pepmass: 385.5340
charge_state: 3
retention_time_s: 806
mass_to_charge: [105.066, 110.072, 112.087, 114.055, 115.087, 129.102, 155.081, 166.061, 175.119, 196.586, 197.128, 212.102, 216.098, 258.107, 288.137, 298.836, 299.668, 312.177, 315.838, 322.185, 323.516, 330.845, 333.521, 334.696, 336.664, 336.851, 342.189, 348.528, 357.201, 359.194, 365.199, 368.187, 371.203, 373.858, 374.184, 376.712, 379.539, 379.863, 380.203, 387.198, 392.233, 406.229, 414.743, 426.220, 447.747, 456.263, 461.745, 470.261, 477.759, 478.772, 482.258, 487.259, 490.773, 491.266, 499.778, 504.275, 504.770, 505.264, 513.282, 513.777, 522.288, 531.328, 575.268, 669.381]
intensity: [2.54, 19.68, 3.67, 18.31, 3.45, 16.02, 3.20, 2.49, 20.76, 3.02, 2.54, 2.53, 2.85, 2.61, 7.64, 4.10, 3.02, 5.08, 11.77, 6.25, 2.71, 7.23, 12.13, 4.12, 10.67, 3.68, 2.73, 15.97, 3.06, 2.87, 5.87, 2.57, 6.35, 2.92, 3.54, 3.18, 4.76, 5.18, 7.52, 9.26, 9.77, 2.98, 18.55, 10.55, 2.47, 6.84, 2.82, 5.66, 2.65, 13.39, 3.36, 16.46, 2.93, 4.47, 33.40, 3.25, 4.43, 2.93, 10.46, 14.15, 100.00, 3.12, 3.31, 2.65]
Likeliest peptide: QEKETLNHR
Probability: 0.85
Not ruled out: none found
Mods: none; Precursor error: -3.3 ppm; Share of listed intensity explained: 38%; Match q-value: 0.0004; From protein: Unconventional myosin-Va (Myo5a, Q99104); Location: 1036-1044; Species: Mus musculus; Observed mass: 1153.580 Da; Residues whose order the peaks leave open: K3-L6
Ion assignments:
  110.072 imm. H
  112.087 imm. R-NH3
  175.119 y(1)+
  258.107 b(2)+
  312.177 y(2)+
  359.194 int(KET)
  365.199 b(6)++
  368.187 b(3)-H2O+
  379.539 parent-H2O+++
  379.863 parent-NH3+++
  426.220 y(3)+
  504.770 y(8)-H2O++
  505.264 y(8)-NH3++
  513.777 y(8)++
  522.288 y(4)-NH3+

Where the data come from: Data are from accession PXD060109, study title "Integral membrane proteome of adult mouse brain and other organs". Sample organism: Mus musculus. Recorded for this sample: genotype: wild type; material: forebrain; extract: integral membrane fraction (carbonate-extracted); time: adult. Proteins were digested with trypsin.